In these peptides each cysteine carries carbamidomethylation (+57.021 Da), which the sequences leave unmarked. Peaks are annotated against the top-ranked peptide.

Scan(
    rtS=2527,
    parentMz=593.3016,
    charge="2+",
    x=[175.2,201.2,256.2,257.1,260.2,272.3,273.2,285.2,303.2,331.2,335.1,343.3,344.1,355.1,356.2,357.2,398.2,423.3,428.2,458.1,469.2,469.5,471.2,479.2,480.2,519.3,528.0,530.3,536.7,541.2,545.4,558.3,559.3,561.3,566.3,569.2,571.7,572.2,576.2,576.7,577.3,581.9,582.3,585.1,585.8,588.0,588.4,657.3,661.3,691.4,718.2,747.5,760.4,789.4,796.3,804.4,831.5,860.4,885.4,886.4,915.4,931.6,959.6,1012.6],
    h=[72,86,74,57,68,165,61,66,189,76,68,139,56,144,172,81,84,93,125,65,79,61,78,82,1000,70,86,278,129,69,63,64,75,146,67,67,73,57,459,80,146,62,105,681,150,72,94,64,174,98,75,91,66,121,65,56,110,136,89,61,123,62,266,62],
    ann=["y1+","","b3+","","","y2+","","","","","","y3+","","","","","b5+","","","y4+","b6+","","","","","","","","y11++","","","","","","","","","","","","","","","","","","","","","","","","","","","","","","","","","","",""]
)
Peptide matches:
1. LAAAAACVDAPR (90%)
PTMs: only the fixed ones | Molecular formula: C49H84N16O16S | Calculated monoisotopic mass: 1184.5972 Da | Mass error: -7.2 ppm | Bond coverage: 8 of 11 | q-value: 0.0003 | Neutral mass: 1184.589 Da

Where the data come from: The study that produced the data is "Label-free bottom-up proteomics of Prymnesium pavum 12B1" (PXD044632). Sampled organism(s): Prymnesium parvum. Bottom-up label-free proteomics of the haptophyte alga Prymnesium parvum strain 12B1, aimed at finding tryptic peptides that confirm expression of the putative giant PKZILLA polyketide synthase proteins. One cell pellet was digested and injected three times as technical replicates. The sample: strain: 12B1; material: lyophilized cell pellet; extract: tryptic peptides (urea/SDS lysate). Cleavage enzyme: trypsin. How were the spectra acquired? On Orbitrap Fusion, using CID. Fragment m/z values are accurate only to about 0.5.